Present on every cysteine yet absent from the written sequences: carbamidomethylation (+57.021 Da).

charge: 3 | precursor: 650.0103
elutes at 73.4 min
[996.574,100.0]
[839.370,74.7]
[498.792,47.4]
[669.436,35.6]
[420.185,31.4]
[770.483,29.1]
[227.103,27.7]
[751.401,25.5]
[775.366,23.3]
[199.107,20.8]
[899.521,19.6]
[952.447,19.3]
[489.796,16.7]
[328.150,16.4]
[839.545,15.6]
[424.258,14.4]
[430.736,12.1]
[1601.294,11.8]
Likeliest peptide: M[Oxidation]SKLTM[Oxidation]DLPETPVNLVK [90%]
PTMs: oxidation on M1 and oxidation on M6
Precursor error: +1.7 ppm
Explained intensity: 85%
Bond coverage: 5 of 16
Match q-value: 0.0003
From protein: Vitellogenin (RvY_01073-1, A0A1D1UL42)
Order not fixed by the main ion series: M1-D7, P12-K17
Peak identities: 669.436 [y6] | 770.483 [y7] | 899.521 [y8] | 996.574 [y9] | 498.792 [y9^2+] | 839.370 [b7] | 420.185 [b7^2+] | 952.447 [b8] | 775.366 [b7-CH4SO] | 199.107 [TP internal] | 227.103 [PE internal] | 328.150 [PET internal] | 424.258 [PVNL internal]

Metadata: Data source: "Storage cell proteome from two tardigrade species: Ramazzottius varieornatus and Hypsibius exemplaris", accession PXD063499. The study's record names Ramazzottius varieornatus and Hypsibius exemplaris. Conditions of this sample: material: storage cells; treatment: starved 48 h. The proteins were cleaved with trypsin. The measurements used Orbitrap Exploris 480 as the mass spectrometer and HCD for fragmentation.